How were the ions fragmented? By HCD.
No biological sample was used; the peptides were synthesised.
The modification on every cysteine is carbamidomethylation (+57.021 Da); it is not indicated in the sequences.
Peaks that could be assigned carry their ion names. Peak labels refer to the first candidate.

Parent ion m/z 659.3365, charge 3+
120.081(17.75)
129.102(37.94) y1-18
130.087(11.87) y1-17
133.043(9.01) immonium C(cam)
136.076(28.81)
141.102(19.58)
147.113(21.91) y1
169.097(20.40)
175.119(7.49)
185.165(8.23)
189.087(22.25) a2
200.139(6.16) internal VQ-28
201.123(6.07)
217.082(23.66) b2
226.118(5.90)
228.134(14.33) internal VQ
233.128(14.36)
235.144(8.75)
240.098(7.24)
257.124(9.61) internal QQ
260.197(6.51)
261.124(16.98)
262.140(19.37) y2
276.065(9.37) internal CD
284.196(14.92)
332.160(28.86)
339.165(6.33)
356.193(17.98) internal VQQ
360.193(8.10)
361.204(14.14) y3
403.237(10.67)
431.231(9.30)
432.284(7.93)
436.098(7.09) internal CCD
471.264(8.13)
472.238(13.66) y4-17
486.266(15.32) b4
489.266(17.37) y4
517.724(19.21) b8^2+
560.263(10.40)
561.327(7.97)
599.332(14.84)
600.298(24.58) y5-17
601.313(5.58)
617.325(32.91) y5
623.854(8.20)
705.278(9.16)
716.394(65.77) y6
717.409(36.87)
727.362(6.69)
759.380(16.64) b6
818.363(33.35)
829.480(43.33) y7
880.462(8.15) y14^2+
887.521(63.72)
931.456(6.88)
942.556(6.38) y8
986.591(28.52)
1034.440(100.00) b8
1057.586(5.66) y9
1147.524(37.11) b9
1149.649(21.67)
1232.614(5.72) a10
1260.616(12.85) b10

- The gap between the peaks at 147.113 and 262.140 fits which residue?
  The spacing comes out at 115.027. That corresponds to aspartate (D), residue mass 115.027.

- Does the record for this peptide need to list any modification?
  No reportable modification.

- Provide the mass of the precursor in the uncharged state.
  1974.988 Da, found by subtracting 1.00728 from the m/z and multiplying the difference by 3.

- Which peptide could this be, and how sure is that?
  * SELRLCCDLLVQQVDK (confidence 0.99)

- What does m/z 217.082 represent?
  Identity of m/z 217.082: b2 - the first 2 residues (SE), charge 1+.

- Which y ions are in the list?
  y1, y2, y3, y4, y5, y6, y7, y8, y9 and y14.

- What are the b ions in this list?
  b2, b4, b6, b8, b9 and b10.